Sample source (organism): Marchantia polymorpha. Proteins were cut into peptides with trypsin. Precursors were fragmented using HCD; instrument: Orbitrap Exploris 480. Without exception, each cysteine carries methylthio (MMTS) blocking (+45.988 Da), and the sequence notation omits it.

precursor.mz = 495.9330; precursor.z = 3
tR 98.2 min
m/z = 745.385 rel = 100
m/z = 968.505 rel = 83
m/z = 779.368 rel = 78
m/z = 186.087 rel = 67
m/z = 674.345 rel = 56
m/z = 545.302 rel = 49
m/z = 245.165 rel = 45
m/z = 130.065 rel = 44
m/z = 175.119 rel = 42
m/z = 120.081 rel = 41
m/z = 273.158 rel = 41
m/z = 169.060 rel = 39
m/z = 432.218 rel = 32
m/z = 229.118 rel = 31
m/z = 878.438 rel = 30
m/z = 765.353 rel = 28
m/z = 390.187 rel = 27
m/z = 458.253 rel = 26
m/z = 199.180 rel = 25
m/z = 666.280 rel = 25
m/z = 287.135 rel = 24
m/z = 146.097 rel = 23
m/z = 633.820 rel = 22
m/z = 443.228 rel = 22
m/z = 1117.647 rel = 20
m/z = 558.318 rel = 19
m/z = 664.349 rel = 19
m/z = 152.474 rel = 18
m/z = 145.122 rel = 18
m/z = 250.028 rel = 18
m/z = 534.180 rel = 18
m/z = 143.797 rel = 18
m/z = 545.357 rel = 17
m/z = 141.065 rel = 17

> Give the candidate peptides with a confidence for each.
{"GQILDTIAEIQER": "99%"}

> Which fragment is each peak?
- y1, 175.119
- y3, 432.218
- y4, 545.302
- y4^2, 273.158
- y5, 674.345
- y6, 745.385
- b2, 186.087
- y2-NH3, 287.135
- b2-NH3, 169.060

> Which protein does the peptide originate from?
t-SNARE coiled-coil homology domain-containing protein (AXG93_1160s1150, A0A176VLB9), residues 332 to 344; the same sequence is also encoded elsewhere (other genes: 2).

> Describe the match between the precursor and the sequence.
Error -4.2 ppm vs. calculated m/z 495.9351.

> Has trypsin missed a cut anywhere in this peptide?
None were missed.